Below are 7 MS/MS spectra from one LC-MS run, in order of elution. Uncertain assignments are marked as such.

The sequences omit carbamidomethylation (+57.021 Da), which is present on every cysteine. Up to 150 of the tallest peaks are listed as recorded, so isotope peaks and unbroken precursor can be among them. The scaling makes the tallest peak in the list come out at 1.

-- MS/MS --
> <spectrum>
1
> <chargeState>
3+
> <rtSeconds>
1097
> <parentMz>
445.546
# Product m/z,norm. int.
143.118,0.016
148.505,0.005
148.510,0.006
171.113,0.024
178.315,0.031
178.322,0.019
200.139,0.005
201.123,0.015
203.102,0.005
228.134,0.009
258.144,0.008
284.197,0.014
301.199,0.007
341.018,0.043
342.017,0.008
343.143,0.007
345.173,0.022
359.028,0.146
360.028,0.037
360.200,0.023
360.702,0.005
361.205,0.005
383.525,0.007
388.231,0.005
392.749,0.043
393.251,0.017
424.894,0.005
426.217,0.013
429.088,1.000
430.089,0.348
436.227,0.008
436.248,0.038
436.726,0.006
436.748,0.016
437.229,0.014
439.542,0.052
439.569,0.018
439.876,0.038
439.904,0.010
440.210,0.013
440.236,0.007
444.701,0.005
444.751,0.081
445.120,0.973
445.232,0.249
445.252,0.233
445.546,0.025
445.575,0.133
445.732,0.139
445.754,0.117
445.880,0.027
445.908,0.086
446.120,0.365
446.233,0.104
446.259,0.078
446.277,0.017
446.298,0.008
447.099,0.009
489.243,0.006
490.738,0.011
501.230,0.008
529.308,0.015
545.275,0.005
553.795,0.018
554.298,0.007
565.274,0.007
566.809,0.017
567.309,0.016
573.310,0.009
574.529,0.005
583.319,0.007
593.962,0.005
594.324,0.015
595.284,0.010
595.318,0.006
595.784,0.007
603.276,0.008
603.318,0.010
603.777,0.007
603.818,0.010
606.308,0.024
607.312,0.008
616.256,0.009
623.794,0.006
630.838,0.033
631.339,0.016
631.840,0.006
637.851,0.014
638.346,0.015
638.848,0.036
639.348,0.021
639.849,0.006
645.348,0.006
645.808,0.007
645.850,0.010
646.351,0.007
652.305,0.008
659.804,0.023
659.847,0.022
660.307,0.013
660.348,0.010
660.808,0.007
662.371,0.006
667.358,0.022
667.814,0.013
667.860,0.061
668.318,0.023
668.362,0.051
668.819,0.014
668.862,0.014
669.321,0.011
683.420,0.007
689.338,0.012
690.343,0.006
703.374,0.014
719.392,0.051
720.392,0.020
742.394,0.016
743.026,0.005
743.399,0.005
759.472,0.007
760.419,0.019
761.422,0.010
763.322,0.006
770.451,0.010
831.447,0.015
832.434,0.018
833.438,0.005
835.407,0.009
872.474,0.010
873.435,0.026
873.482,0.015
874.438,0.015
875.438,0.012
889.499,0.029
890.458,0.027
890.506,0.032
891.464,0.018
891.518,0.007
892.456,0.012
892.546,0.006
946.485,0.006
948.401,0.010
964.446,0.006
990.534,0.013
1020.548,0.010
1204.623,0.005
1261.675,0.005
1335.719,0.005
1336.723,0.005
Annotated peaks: y2-H2O+ (258.144), y10+++ (383.525), z3+ (388.231), y7++ (426.217), precursor-H2O+++ (439.542), precursor-H2O+++ isotope (439.876), precursor-H2O+++ 2nd isotope (440.210), precursor+++ (445.546), y8++ (490.738), c5+ (501.230), z5+ (573.310), z11++ (595.284), z11++ isotope (595.784), c11++ (603.276), c11++ isotope (603.777), c6+ (616.256), precursor++ (667.814), c7+ (763.322), z7+ (835.407), c9+ (948.401), z8+ (964.446)
Assignment: EGPAEDFANKEK
Reliability: 0.90
Next best: nothing close
Calculated mass: 1333.6150 Da | Cleavages seen: 8 of 11 | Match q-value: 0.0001

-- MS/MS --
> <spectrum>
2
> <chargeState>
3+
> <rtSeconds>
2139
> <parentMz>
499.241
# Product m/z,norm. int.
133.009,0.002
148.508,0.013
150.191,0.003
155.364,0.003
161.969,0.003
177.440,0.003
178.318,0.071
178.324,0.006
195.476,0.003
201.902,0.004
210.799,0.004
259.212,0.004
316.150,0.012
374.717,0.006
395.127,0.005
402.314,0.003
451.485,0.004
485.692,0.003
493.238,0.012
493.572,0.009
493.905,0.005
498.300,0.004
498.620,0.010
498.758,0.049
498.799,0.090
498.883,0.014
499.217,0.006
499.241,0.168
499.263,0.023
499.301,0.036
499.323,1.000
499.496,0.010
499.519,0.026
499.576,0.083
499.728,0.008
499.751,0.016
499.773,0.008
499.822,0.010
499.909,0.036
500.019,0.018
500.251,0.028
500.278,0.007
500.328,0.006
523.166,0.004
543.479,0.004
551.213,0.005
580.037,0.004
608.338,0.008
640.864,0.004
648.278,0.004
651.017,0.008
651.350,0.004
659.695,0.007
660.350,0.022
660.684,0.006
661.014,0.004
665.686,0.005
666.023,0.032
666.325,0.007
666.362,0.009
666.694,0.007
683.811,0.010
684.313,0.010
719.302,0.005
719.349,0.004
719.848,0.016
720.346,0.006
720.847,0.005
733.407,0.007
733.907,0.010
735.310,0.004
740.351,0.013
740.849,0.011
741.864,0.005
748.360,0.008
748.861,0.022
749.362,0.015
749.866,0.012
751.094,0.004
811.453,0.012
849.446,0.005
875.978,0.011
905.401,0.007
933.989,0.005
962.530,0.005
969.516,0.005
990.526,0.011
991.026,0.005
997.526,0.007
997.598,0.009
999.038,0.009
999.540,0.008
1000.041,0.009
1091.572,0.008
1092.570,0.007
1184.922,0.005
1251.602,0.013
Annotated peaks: c2+ (259.212), precursor-H2O+++ (493.238), precursor-H2O+++ isotope (493.572), precursor-H2O+++ 2nd isotope (493.905), precursor+++ (499.241), y4+ (551.213), c5+ (608.338), z5+ (648.278), c12++ (683.811), c12++ isotope (684.313), precursor++ (748.360), c8+ (849.446), y8+ (905.401), c9+ (962.530), c10+ (1091.572), c10+ isotope (1092.570), c11+ (1251.602)
Assignment: IKGYEGPSLECDK
Reliability: 0.99
Next best: nothing close
Calculated mass: 1494.7024 Da | Cleavages seen: 7 of 12 | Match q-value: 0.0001

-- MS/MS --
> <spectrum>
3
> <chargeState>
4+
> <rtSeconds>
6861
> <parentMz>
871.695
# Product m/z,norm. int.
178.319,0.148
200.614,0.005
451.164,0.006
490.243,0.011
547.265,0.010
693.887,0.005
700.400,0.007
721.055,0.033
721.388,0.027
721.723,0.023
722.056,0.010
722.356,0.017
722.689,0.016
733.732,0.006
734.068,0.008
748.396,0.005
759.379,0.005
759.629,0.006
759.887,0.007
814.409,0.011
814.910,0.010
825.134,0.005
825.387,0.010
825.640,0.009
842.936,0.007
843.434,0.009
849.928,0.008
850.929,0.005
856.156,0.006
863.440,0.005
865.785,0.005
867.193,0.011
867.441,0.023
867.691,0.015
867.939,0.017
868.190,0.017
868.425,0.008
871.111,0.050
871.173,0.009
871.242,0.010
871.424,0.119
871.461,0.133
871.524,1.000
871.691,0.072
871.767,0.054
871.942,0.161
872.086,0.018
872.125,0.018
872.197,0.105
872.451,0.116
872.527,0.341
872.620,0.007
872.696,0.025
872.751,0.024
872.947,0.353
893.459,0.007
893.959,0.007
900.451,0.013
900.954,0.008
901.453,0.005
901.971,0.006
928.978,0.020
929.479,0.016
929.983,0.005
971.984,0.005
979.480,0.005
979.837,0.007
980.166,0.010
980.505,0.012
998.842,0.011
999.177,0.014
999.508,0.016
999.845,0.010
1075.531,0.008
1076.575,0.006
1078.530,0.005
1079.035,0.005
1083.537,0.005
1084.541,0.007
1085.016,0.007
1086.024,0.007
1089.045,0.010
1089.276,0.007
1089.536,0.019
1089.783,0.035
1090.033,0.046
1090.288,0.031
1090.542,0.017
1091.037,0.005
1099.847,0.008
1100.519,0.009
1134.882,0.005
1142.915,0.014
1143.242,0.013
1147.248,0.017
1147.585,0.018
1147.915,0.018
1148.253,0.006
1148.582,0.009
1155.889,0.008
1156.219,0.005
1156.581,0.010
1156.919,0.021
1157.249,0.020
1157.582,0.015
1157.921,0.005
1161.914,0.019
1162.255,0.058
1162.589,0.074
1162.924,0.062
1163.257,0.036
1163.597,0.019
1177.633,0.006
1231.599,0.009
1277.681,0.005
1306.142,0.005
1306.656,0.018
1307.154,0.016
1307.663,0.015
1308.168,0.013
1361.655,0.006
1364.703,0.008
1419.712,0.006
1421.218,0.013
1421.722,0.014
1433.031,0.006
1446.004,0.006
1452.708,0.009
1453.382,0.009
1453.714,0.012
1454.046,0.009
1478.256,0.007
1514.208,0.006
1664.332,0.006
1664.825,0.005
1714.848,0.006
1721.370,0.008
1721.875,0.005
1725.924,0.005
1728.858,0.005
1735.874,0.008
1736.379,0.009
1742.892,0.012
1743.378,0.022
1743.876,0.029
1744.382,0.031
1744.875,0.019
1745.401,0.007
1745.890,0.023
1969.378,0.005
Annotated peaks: y4+ (490.243), y5+ (547.265), c6+ (748.396), z7+H+ (759.379), y16++ (814.409), y16++ isotope (814.910), b16++ (842.936), b16++ isotope (843.434), y17++ (849.928), precursor-H2O++++ (867.193), precursor-NH3++++ (867.441), precursor-NH3++++ isotope (867.691), precursor-NH3++++ 2nd isotope (867.939), precursor-NH3++++ 3rd isotope (868.190), precursor++++ (871.691), precursor++++ isotope (871.942), precursor++++ 2nd isotope (872.197), precursor++++ 3rd isotope (872.451), b17++ (893.459), b17++ isotope (893.959), y18++ (900.451), y18++ isotope (900.954), y18++ 2nd isotope (901.453), c17++ (901.971), b18++ (928.978), b18++ isotope (929.479), b18++ 2nd isotope (929.983), y20++ (979.480), precursor+++ (1161.914), precursor+++ isotope (1162.255), precursor+++ 2nd isotope (1162.589), precursor+++ 3rd isotope (1162.924), c28++ (1421.218), c28++ isotope (1421.722)
Assignment: KEYPNVNIQIQAAGSATAPPALTEGTSNLGPMSR
Reliability: 0.90
Next best: nothing close
Calculated mass: 3482.7464 Da | Cleavages seen: 8 of 33 | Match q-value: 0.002

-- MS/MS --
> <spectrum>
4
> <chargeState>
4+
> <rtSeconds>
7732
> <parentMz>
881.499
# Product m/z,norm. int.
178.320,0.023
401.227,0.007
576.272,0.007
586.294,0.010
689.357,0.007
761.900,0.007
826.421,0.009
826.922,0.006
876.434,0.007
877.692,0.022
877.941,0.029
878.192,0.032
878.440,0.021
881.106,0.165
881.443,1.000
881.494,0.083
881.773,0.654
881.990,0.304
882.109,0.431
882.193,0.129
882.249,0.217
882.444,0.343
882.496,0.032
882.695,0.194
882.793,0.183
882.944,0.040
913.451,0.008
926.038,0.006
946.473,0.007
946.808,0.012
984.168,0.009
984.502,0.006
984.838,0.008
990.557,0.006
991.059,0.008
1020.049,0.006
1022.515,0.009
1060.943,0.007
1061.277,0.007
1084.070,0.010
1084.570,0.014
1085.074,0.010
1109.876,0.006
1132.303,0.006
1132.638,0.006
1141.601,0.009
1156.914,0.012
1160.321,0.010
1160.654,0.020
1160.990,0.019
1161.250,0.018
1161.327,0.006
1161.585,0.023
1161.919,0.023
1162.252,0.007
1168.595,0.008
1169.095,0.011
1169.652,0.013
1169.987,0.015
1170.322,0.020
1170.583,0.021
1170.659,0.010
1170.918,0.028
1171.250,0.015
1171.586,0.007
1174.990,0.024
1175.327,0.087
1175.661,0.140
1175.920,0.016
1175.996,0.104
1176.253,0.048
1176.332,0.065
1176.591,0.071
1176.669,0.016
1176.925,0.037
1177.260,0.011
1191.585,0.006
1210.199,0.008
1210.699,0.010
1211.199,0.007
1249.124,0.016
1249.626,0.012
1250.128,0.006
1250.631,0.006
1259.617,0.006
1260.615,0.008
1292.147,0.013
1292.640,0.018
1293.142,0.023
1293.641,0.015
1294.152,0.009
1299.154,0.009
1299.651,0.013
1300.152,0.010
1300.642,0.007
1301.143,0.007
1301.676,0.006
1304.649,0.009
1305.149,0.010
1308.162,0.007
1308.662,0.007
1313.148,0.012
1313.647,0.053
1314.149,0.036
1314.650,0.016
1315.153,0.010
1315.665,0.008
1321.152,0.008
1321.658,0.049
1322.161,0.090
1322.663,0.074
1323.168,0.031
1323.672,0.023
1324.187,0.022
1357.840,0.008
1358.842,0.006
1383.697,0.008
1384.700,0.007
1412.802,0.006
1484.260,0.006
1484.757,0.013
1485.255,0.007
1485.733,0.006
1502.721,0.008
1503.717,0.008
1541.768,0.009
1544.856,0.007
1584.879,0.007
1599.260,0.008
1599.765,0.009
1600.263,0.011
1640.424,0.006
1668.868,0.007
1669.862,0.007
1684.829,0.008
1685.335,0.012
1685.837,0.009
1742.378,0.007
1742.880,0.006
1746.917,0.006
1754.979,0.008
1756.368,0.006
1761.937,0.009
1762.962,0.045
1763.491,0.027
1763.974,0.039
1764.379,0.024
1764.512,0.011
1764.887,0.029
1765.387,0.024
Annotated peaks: precursor++++ (881.494), z16++ (926.038), z17++ (990.557), z17++ isotope (991.059), c18++ (1084.070), c18++ isotope (1084.570), c18++ 2nd isotope (1085.074), precursor+++ (1174.990), precursor+++ isotope (1175.327), precursor+++ 2nd isotope (1175.661), precursor+++ 3rd isotope (1175.996), z21++ (1210.199), z21++ isotope (1210.699), z21++ 2nd isotope (1211.199), z12+ (1357.840), z12+H+ (1358.842), c13+ (1544.856), c28++ (1640.424)
Assignment: NDVLELIQYKPITEQVHERPLLVVPPQINK
Reliability: 0.60
Next best: nothing close

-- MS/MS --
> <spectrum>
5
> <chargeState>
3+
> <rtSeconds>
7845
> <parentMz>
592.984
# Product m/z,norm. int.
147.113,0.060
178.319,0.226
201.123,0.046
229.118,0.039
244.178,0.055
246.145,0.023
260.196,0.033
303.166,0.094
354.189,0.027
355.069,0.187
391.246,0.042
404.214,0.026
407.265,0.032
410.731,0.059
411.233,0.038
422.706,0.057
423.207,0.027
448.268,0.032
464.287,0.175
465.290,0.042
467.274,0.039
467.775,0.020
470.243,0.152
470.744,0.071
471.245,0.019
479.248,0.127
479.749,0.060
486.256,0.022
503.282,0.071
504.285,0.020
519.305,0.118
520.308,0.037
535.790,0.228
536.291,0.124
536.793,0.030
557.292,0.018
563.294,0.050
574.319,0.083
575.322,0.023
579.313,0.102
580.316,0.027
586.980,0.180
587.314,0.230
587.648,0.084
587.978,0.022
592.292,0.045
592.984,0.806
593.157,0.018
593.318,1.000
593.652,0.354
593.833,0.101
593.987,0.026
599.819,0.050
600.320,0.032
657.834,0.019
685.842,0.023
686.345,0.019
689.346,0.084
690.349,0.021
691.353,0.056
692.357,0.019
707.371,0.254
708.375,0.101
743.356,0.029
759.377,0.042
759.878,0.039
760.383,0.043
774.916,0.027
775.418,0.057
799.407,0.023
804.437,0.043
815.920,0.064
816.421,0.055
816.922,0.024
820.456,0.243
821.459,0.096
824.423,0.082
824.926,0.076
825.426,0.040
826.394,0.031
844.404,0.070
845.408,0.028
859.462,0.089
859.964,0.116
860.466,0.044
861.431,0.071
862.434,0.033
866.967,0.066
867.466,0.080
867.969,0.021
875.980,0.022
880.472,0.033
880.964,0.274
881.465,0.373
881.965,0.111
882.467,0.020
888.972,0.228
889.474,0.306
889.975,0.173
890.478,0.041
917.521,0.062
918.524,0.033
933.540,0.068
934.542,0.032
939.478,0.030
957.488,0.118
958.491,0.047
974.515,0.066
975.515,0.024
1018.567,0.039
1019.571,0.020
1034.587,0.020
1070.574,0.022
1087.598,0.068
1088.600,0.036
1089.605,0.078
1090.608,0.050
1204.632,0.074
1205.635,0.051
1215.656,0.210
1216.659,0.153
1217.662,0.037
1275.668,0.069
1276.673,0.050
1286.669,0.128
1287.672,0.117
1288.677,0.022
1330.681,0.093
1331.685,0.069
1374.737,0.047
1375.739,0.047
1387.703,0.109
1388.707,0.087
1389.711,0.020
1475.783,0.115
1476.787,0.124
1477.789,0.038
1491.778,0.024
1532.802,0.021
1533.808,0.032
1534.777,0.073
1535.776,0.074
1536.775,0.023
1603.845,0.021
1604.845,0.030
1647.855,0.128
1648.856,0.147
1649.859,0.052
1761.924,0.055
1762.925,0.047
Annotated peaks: y1+ (147.113), a2+ (201.123), b2+ (229.118), z2+ (244.178), c2+ (246.145), y2+ (260.196), c3+ (303.166), y6++ (354.189), z3+ (391.246), c4+ (404.214), y3+ (407.265), y7++ (410.731), y7++ isotope (411.233), z4+ (448.268), y4+ (464.287), y4+ isotope (465.290), y8++ (467.274), y8++ isotope (467.775), b5+ (486.256), c5+ (503.282), c5+ isotope (504.285), b6+ (557.292), z5+ (563.294), c6+ (574.319), c6+ isotope (575.322), y5+ (579.313), y5+ isotope (580.316), precursor-H2O+++ (586.980), precursor-NH3+++ (587.314), precursor-NH3+++ isotope (587.648), precursor-NH3+++ 2nd isotope (587.978), precursor+++ (592.984), precursor+++ isotope (593.318), precursor+++ 2nd isotope (593.652), precursor+++ 3rd isotope (593.987), c7+ (689.346), c7+ isotope (690.349), z6+ (691.353), z6+H+ (692.357), y6+ (707.371), y6+ isotope (708.375), b8+ (743.356), c8-H+ (759.377), c8+ (760.383), y15++ (774.916), z7+ (804.437), y7+ (820.456), y7+ isotope (821.459), z16++ (824.423), z16++ isotope (824.926), z16++ 2nd isotope (825.426), b9-H2O+ (826.394), b9+ (844.404), b9+ isotope (845.408), precursor++ (888.972), precursor++ isotope (889.474), precursor++ 2nd isotope (889.975), precursor++ 3rd isotope (890.478), z8+ (917.521), z8+H+ (918.524), y8+ (933.540), y8+ isotope (934.542), b10-H2O+ (939.478), b10+ (957.488), b10+ isotope (958.491), c10+ (974.515), c10+ isotope (975.515), z9+ (1018.567), z9+H+ (1019.571), y9+ (1034.587), b11+ (1070.574), c11+ (1087.598), c11+ isotope (1088.600), z10+ (1089.605), z10+H+ (1090.608), z11+ (1204.632), z11+H+ (1205.635), c12+ (1215.656), c12+ isotope (1216.659), c12+ 2nd isotope (1217.662), z12+ (1275.668), z12+H+ (1276.673), c13+ (1330.681), c13+ isotope (1331.685), z13+ (1374.737), z13+H+ (1375.739), c14+ (1387.703), c14+ isotope (1388.707), c14+ 2nd isotope (1389.711), z14+ (1475.783), z14+H+ (1476.787), z14+H+ isotope (1477.789), z15+ (1532.802), z15+H+ (1533.808), c15+ (1534.777), c15+ isotope (1535.776), c15+ 2nd isotope (1536.775), c16+ (1647.855), c16+ isotope (1648.856), c16+ 2nd isotope (1649.859)
Assignment: LDGTVADATLLQDGFLK
Reliability: 0.99
Next best: nothing close
Calculated mass: 1775.9305 Da | Cleavages seen: 16 of 16 | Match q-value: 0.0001

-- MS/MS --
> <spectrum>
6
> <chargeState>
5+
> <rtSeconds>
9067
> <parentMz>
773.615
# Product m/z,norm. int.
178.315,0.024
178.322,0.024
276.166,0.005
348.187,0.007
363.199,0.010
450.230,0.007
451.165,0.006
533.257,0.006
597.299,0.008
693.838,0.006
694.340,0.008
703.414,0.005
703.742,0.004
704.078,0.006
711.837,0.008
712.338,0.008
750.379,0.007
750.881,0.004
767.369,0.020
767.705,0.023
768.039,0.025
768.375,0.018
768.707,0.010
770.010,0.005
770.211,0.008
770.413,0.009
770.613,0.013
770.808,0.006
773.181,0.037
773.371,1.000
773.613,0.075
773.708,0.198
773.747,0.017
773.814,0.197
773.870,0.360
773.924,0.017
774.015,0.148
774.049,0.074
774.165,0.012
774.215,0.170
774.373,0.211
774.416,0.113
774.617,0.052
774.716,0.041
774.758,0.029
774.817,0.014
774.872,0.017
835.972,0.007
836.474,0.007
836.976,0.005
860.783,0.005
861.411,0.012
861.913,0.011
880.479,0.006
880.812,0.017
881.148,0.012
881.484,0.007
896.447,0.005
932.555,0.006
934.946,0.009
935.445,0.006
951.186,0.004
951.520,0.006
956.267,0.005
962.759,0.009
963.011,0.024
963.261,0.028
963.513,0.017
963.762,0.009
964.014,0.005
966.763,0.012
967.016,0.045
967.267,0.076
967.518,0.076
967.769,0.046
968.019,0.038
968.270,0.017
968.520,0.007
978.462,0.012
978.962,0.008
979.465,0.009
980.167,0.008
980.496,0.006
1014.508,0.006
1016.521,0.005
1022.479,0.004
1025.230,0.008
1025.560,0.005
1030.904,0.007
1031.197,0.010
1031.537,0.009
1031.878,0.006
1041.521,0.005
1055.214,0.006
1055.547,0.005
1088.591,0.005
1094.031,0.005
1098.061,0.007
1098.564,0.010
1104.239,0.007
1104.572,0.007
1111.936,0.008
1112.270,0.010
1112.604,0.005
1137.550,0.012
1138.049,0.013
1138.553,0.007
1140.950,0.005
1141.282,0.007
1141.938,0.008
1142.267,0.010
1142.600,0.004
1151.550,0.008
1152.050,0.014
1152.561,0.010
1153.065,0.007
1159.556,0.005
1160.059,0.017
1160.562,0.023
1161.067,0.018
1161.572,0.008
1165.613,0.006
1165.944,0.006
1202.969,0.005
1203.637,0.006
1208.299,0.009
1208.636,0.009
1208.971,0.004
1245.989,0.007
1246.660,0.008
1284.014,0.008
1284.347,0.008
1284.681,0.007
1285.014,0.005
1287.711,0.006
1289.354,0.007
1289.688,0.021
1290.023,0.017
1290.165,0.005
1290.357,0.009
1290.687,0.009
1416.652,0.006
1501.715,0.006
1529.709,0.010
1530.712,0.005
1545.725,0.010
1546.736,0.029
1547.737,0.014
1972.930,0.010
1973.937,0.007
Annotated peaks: c5+ (533.257), precursor-H2O^5 (770.010), precursor-NH3^5 (770.211), precursor-NH3^5 isotope (770.413), precursor-NH3^5 2nd isotope (770.613), precursor-NH3^5 3rd isotope (770.808), precursor^5 (773.613), precursor^5 isotope (773.814), precursor^5 2nd isotope (774.015), precursor^5 3rd isotope (774.215), z15++ (835.972), z15++ isotope (836.474), z15++ 2nd isotope (836.976), z25+++ (951.186), z25+++ isotope (951.520), precursor++++ (966.763), precursor++++ isotope (967.016), precursor++++ 2nd isotope (967.267), precursor++++ 3rd isotope (967.518), c10+ (1014.508), c19++ (1041.521), c20++ (1098.061), c20++ isotope (1098.564)
Assignment: EIGESALPEAMPWDTIRPAIKPASDPFKPFLAQLK
Reliability: 0.90
Next best: nothing close
Calculated mass: 3863.0332 Da | Cleavages seen: 4 of 34 | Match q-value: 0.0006

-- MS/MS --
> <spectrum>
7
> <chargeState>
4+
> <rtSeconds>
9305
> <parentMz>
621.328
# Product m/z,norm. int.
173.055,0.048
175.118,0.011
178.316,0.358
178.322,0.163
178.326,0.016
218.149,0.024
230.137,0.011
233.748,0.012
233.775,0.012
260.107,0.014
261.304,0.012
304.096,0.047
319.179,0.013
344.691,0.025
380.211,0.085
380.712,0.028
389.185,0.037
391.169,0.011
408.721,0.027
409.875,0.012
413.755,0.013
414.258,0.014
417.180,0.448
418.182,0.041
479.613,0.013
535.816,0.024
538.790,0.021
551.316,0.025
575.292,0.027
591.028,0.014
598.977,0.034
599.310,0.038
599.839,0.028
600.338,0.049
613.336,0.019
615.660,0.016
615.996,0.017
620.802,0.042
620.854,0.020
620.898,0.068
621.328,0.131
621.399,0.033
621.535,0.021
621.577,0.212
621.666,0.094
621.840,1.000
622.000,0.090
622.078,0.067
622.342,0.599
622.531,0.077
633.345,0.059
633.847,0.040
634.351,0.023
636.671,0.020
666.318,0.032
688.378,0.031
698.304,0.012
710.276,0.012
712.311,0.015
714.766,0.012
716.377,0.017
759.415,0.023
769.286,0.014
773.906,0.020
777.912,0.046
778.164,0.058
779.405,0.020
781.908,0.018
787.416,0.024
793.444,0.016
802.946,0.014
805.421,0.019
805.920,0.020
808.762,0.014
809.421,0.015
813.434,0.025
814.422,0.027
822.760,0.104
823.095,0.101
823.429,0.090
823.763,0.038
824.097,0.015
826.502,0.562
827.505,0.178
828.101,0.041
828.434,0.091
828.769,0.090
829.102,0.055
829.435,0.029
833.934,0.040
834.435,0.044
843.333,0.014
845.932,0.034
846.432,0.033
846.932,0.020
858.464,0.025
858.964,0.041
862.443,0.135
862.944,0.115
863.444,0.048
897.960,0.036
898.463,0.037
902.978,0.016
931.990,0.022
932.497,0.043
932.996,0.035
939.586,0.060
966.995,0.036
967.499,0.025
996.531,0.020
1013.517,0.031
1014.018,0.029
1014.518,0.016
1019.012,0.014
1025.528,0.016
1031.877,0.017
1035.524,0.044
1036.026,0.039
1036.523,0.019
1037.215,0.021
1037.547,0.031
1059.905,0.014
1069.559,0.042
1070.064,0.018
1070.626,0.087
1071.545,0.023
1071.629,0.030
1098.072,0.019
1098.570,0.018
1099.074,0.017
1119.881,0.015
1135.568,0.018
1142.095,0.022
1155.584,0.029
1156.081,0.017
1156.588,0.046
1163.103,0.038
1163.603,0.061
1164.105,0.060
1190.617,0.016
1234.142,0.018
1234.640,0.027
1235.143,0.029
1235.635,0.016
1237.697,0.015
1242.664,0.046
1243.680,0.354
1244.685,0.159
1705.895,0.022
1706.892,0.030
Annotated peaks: y1+ (175.118), z2+ (230.137), b6++ (344.691), b7++ (380.211), b7++ isotope (380.712), b8++ (408.721), z4+ (414.258), z5+ (551.316), b5+ (575.292), y18+++ (598.977), y18+++ isotope (599.310), precursor++++ (621.328), precursor++++ isotope (621.577), y11++ (633.345), y11++ isotope (633.847), y11++ 2nd isotope (634.351), y19+++ (636.671), b6+ (688.378), b7+ (759.415), z7+ (793.444), y15++ (805.421), y15++ isotope (805.920), precursor+++ (828.101), precursor+++ isotope (828.434), precursor+++ 2nd isotope (828.769), precursor+++ 3rd isotope (829.102), y16++ (833.934), y16++ isotope (834.435), c17++ (845.932), c17++ isotope (846.432), c17++ 2nd isotope (846.932), y17++ (862.443), y17++ isotope (862.944), y17++ 2nd isotope (863.444), y18++ (897.960), y18++ isotope (898.463), c19++ (966.995), c19++ isotope (967.499), c20++ (1035.524), c20++ isotope (1036.026), c20++ 2nd isotope (1036.523), z21++ (1069.559), z21++ isotope (1070.064), z22++ (1098.072), z22++ isotope (1098.570), z22++ 2nd isotope (1099.074), c12+ (1135.568), z23++ (1155.584), z23++ isotope (1156.081), c23++ (1163.103), y23++ (1163.603), y23++ isotope (1164.105)
Assignment: RDGFVIAGGGGMVVVEELEHALAR
Reliability: 0.99
Next best: nothing close
Calculated mass: 2481.2798 Da | Cleavages seen: 15 of 23 | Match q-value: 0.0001

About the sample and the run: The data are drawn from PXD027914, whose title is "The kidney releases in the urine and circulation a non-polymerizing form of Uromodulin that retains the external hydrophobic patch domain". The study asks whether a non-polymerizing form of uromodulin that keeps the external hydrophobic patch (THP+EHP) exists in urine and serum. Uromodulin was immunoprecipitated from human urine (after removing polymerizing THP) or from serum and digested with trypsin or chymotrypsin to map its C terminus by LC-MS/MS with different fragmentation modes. Sample conditions: organism: Homo sapiens; method: Orbitrap Fusion Lumos, trypsin digest, EThcD. Proteins were subjected to digestion with trypsin. How were the ions fragmented? By EThcD.